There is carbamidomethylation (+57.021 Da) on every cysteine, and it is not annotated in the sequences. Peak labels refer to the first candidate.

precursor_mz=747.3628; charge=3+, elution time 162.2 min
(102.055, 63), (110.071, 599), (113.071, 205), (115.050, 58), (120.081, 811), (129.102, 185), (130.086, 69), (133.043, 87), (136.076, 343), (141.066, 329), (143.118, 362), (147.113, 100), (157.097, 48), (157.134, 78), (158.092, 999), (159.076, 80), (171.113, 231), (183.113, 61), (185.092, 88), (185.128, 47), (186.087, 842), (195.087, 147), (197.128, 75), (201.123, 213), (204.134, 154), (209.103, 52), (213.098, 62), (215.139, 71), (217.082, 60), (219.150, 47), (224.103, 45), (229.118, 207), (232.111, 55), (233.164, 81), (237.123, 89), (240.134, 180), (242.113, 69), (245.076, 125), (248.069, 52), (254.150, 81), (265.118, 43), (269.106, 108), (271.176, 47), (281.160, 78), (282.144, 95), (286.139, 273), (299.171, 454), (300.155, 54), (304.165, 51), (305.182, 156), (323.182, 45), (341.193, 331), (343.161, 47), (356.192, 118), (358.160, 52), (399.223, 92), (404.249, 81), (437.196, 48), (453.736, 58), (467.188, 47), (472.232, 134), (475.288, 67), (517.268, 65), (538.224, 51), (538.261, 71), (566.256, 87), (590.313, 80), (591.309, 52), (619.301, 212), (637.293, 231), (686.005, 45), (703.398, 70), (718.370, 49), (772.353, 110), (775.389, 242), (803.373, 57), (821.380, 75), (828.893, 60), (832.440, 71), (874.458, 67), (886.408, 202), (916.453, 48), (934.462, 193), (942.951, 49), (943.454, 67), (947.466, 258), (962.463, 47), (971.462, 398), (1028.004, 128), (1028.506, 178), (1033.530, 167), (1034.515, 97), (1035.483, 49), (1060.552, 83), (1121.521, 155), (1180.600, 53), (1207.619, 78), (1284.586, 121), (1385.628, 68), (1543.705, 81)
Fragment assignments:
147.11,y1
204.13,y2
341.19,y3
472.23,y4
619.30,y5
718.37,y6
775.39,y7
874.46,y8
1121.52,y10
1284.59,y11
1385.63,y12
1543.71,y14
772.35,y14++
828.89,y15++
886.41,y16++
942.95,y17++
971.46,y18++
1028.00,y19++
186.09,b2
299.17,b3
356.19,b4
129.10,y1-H2O
130.09,y1-NH3
323.18,y3-H2O
962.46,y18-H2O++
281.16,b3-H2O
282.14,b3-NH3
158.09,a2
271.18,a3
141.07,int. GT-H2O
157.10,int. VG
157.13,int. AI-CO
159.08,int. GT
185.13,int. AI
195.09,int. HG
201.12,int. ID-CO
229.12,int. ID
237.12,int. TY-CO
248.07,int. SC
265.12,int. TY
269.11,int. MH
286.14,int. GID
304.17,int. GVF
399.22,int. IGID
110.07,immonium H
120.08,immonium F
133.04,immonium C(cam)
136.08,immonium Y
943.45,y17++ 13C
1028.51,y19++ 13C
Likeliest peptide: NAIGIDLGTTYSCVGVFMHGK
Match probability: 99%
Precursor mass error: -4.5 ppm; Precursor neutral mass: 2239.067 Da; Order not fixed by the main ion series: N1-A2, G8-T9, S12-C13
Apparently also in the isolation window: VAEEHAPSIVFIDEIDAVGTK, 3+, precursor 747.39. Ions: b2 171.11, b3 300.16, y3 305.18, y4 404.25, y5 475.29, b5 566.26, y6 590.31, b6 637.29, y7 703.40, b8 821.38, y8 832.44, b9 934.46, y9 947.47, b10 1033.53, y10 1060.55, b11 1180.60, y11 1207.62

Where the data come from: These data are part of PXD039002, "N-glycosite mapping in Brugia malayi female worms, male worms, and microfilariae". Origin (species): Brugia malayi. Sample details: material: whole worms; time: adult male; treatment: PNGase F deglycosylation in 18O water; extract: total tryptic peptides (no enrichment). Enzymatic digestion was performed using trypsin. The measurements were made on Q Exactive.